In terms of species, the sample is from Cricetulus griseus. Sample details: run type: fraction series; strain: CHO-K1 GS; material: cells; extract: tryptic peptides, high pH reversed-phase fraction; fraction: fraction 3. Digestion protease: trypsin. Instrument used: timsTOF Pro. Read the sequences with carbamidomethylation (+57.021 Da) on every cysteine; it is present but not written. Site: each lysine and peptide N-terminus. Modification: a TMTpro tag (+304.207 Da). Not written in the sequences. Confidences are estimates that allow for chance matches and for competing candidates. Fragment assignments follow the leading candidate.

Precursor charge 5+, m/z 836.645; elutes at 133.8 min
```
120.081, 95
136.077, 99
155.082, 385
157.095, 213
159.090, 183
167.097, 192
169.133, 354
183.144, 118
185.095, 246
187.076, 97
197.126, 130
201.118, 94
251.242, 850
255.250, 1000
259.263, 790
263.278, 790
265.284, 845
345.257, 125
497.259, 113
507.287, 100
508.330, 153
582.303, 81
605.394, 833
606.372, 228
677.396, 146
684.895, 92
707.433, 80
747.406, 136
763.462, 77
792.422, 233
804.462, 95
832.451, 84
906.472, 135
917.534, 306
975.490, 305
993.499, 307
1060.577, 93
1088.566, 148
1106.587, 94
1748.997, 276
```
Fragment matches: y3 605.394, y5 763.462, y7 917.534, y12²⁺ 684.895, y16 1748.997, b2 507.287, b3 606.372, b4 677.396, b5 792.422, b6 906.472, b7 993.499, b8 1106.587, b7-H2O 975.490, b8-H2O 1088.566
Interpretation: AMVADNSIGEVESPVTPSTPGSPPVSPGPLSPGGTPGK, 90%
Molecular formula: C170[13C]14H298N42[15N]4O61S
Calculated mass: 4178.1702 Da
Source protein: RELT-like protein 1 isoform X4 (LOC100773300, A0A9J7J865)
Residues: 137-174
Measured neutral mass: 4178.189 Da
Order taken from the database: A1-M2, G9-S22, P23-S26, P27-S31, P32-G33, G34-T35, P36-K38